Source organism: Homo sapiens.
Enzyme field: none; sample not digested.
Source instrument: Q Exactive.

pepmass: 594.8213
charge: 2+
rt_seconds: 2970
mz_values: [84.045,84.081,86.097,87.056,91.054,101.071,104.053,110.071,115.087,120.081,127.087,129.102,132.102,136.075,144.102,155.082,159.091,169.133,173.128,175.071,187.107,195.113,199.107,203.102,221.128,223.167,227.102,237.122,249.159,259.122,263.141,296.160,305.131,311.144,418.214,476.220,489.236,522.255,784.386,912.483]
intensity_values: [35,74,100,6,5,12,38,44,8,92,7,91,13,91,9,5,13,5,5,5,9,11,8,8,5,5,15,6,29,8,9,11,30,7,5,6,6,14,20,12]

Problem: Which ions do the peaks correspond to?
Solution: 84.05 immonium E-H2O, 84.08 immonium K-NH3, 86.10 immonium L/I, 104.05 immonium M, 132.10 y1, 136.08 immonium Y, 249.16 a2, 263.14 y2, 296.16 internal PPT, 489.24 y4, 522.26 internal PPTPE, 784.39 y7, 912.48 y8

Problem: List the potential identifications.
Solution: LYKPPTPEML
Conf.: almost certain, 99%